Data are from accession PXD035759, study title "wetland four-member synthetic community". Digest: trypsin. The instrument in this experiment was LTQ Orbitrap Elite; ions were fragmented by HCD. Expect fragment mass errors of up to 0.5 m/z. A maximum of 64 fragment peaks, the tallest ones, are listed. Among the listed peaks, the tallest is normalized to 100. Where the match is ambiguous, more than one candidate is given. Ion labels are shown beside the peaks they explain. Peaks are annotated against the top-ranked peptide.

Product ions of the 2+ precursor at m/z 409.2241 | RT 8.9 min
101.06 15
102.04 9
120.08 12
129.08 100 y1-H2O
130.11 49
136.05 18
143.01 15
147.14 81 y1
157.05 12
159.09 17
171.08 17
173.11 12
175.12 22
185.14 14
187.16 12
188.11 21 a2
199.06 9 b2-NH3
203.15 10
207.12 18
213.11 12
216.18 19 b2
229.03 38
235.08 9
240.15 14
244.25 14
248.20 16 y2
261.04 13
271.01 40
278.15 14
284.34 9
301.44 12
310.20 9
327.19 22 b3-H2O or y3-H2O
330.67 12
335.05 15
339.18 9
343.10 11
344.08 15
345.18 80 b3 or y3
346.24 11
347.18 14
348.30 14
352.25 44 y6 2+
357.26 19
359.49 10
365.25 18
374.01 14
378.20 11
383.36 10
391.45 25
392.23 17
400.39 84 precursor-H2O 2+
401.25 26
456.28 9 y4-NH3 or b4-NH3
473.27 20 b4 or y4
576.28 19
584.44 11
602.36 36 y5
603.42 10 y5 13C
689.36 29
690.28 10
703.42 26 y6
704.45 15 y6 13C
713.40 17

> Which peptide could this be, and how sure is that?
NTEKPTK, 0.99